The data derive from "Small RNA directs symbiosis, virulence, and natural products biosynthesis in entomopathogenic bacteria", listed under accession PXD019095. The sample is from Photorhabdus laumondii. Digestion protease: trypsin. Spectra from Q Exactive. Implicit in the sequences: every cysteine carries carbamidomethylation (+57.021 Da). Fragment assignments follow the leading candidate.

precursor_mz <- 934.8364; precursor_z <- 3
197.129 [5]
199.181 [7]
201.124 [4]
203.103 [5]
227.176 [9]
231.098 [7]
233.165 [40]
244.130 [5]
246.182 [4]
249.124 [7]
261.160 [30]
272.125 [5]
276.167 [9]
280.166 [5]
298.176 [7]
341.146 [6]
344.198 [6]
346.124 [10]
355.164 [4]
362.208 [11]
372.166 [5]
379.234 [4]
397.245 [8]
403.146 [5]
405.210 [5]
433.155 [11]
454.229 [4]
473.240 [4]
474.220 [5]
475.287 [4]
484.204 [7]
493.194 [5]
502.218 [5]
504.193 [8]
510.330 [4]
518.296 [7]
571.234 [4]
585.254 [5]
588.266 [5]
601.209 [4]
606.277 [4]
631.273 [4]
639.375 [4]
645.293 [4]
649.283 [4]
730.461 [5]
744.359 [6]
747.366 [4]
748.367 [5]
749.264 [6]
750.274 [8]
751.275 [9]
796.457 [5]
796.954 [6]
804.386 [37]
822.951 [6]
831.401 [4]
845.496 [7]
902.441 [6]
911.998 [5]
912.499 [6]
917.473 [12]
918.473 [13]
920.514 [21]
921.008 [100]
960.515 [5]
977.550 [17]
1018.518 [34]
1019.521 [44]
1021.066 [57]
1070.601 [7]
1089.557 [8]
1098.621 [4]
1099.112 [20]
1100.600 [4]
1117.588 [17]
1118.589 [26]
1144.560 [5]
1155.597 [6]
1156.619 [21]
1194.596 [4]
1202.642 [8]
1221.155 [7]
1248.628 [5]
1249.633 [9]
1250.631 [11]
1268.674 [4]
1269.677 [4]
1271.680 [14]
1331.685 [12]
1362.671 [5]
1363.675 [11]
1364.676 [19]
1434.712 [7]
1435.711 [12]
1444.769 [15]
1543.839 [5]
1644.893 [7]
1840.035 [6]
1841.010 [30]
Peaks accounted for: y2 at 246.18; y4 at 475.29; y6 at 730.46; y8 at 960.52; y9 at 1089.56; y10 at 1202.64; y11 at 1331.69; y12 at 1444.77; y13 at 1543.84; y14 at 1644.89; y14^2+ at 822.95; y16 at 1841.01; y16^2+ at 921.01; y17^2+ at 977.55; y18^2+ at 1021.07; y19^2+ at 1070.60; y20^2+ at 1099.11; y21^2+ at 1156.62; y22^2+ at 1221.16; y23^2+ at 1271.68; b2 at 261.16; b3 at 362.21; b5 at 606.28; y16-H2O^2+ at 912.00; y16-NH3^2+ at 912.50; b3-H2O at 344.20; b4-H2O at 473.24; b5-H2O at 588.27; b6-H2O at 645.29; b7-H2O at 744.36; b21-H2O^2+ at 1155.60; a2 at 233.17; internal PV at 197.13; internal SI at 201.12; internal TE-CO at 203.10; internal TE at 231.10; internal GVS at 244.13; internal FT at 249.12; internal DGV at 272.13; internal SIP-H2O at 280.17; internal SIP at 298.18; internal TED at 346.12; internal VSIP at 397.25; internal TEDG at 403.15; internal FTED at 493.19; internal PVTVI at 510.33; internal PVTVIE at 639.38
What it could be:
#1 IFTEDGVSIPVTVIEIEDN(+0.98)RVTQVK (98%)
Monoisotopic mass: 2801.4699 Da
Share of listed intensity explained: 53%
Cleavages seen: 18 of 24
Protein: Large ribosomal subunit protein uL3 (rplC, Q7MYF1)
Organism: Photorhabdus laumondii
Order not fixed by the main ion series: I1-F2, P10-V11, D18-N19, R20-V21, T22-Q23, V24-K25